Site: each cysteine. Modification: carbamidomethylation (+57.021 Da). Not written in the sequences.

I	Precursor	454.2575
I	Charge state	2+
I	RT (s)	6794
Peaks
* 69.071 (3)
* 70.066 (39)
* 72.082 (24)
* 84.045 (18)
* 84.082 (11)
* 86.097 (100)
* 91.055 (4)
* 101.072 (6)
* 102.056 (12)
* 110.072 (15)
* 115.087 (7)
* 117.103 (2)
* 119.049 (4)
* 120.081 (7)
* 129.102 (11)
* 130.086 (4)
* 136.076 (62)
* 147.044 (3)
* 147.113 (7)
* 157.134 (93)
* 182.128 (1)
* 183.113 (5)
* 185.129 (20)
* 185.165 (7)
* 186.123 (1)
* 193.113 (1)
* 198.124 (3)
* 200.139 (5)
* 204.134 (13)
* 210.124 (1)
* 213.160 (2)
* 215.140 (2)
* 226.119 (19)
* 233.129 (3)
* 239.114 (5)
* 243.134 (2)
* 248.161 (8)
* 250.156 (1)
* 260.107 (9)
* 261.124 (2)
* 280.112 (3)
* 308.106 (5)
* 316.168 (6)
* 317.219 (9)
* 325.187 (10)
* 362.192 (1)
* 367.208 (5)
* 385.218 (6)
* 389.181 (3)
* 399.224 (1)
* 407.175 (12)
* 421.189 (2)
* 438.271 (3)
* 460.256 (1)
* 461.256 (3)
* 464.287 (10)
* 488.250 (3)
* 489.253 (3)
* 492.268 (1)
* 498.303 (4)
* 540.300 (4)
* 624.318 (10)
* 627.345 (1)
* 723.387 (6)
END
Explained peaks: 86.097 -> imm(L/I), 157.134 -> a2, 72.082 -> imm(V), 185.129 -> b2, 204.134 -> y2, 407.175 -> internal VCF, 129.102 -> y1-H2O, 84.082 -> imm(K-NH3), 464.287 -> y4, 624.318 -> y5, 317.219 -> y3, 260.107 -> internal VC, 185.165 -> internal IV-CO, 120.081 -> imm(F), 147.113 -> y1, 723.387 -> y6, 308.106 -> internal CF, 130.086 -> y1-NH3, 280.112 -> internal CF-CO, 421.189 -> internal CFI, 213.160 -> internal IV, 186.123 -> y2-H2O
Putative peptide: AIVCFIGK
Est. probability: 0.99
Modified residues: only the fixed ones; Elemental formula: C42H70N10O10S; Precursor mass error: +0.8 ppm; Protein: Acetyl-coenzyme A carboxylase carboxyl transferase subunit alpha (accA, Q9ZLS3); Position in protein: 90-97; Taxon: Helicobacter pylori; Measured neutral mass: 906.500 Da; Order not fixed by the main ion series: A1-I2
Probable co-eluting peptide: YPQVLEEIHTK, 3+, precursor 452.91. Ions: 248.161 -> y2, 261.124 -> b2, 385.218 -> y3, 389.181 -> b3, 488.250 -> b4, 498.303 -> y4, 627.345 -> y5

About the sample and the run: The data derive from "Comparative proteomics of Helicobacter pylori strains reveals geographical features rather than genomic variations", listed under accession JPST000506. Recorded for this sample: organism: Helicobacter pylori. Proteins were cut into peptides with trypsin.